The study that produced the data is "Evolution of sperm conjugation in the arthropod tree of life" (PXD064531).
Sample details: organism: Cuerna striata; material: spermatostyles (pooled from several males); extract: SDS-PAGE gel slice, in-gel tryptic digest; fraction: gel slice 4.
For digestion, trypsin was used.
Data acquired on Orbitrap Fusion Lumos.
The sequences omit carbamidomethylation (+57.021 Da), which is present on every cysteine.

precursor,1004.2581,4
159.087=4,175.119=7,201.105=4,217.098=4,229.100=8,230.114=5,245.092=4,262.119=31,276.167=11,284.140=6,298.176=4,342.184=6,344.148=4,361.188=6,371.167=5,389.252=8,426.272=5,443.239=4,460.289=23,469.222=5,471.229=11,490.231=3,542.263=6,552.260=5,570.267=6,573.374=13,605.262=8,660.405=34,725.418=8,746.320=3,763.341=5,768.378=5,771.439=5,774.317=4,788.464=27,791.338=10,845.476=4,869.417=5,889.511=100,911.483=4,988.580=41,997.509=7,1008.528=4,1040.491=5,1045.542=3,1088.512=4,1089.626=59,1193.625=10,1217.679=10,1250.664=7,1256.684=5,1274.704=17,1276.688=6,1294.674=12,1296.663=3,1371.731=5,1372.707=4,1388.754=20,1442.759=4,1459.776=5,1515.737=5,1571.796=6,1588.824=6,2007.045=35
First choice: FNVEDWPSIKPTTPWGQTPMLEANGQTVTQSIAITR (0.99)
Modifications: none | Formula: C179H277N47O56S | Precursor mass error: +1.0 ppm | Bond coverage: 22 of 35 | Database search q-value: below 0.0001 | Measured neutral mass: 4013.003 Da
Labelled peaks:
  175.12 y1
  276.17 y2
  389.25 y3
  460.29 y4
  573.37 y5
  660.41 y6
  788.46 y7
  889.51 y8
  988.58 y9
  1089.63 y10
  1217.68 y11
  1274.70 y12
  1388.75 y13
  1459.78 y14
  1588.82 y15
  262.12 b2
  361.19 b3
  490.23 b4
  605.26 b5
  791.34 b6
  1088.51 b9
  1515.74 b13
  771.44 y7-NH3
  1256.68 y12-H2O
  1371.73 y13-NH3
  1442.76 y14-NH3
  1571.80 y15-NH3
  245.09 b2-NH3
  774.32 b6-NH3
  763.34 a6
  201.11 internal PM-CO
  229.10 internal PM
  230.11 internal QT
  284.14 internal WP
  298.18 internal PSI
  342.18 internal PML
  344.15 internal VED
  371.17 internal ANGQ
  426.27 internal PSIK
  469.22 internal PWGQ
  471.23 internal PMLE
  542.26 internal PMLEA
  570.27 internal PWGQT